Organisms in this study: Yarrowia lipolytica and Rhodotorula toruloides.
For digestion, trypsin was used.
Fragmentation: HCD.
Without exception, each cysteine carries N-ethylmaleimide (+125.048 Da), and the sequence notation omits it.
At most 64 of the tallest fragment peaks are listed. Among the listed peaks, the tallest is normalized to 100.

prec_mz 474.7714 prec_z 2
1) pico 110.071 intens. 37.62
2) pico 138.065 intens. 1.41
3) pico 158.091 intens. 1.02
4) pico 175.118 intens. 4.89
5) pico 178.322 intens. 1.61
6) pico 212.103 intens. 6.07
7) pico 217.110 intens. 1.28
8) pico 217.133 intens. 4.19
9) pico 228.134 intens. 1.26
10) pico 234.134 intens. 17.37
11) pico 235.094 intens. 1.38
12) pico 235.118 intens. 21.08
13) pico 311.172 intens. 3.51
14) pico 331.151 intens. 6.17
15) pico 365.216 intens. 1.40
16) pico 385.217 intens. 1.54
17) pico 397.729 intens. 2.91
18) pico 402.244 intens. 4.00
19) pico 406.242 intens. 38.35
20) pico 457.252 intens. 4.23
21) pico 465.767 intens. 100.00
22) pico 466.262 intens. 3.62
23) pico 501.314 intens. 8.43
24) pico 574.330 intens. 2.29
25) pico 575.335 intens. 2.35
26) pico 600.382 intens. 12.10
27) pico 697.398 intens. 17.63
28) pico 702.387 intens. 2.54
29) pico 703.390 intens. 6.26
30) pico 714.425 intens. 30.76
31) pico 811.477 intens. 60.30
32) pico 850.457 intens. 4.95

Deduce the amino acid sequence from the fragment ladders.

The precursor has m/z 474.7714 and charge 2+, which gives a neutral mass of 947.528 Da.

We read the y series from the C-terminus, starting from water plus a proton (19.018):
y1 175.118: +156.100 = R
y3 402.244: +227.126 = a gap consistent with A + R, or L/I + N, or Q + V
y4 501.314: +99.070 = V
y5 600.382: +99.068 = V
y6 714.425: +114.043 = N
y7 811.477: +97.052 = P
MH+ minus the last y ion: 137.06 = H

So far the sequence reads HPNVV[gap 227.126]R, with masses in place of the unread parts.

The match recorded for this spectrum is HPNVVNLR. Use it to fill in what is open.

Gap 227.126 -> NL (227.127)
Calculated mass 947.530 Da; observed 947.528 Da.

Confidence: 99%
Peak assignments: 465.767 is p-H2O^2, 811.477 is y(7), 406.242 is y(7)^2, 110.071 is imm(H), 714.425 is y(6), 235.118 is b(2), 697.398 is y(6)-NH3, 600.382 is y(5), 501.314 is y(4), 331.151 is b(3)-H2O, 212.103 is int(PN), 175.118 is y(1), 402.244 is y(3), 466.262 is p-NH3^2, 311.172 is int(PNV), 397.729 is y(7)-NH3^2, 385.217 is y(3)-NH3, 217.110 is b(2)-H2O, 228.134 is int(NL), 158.091 is y(1)-NH3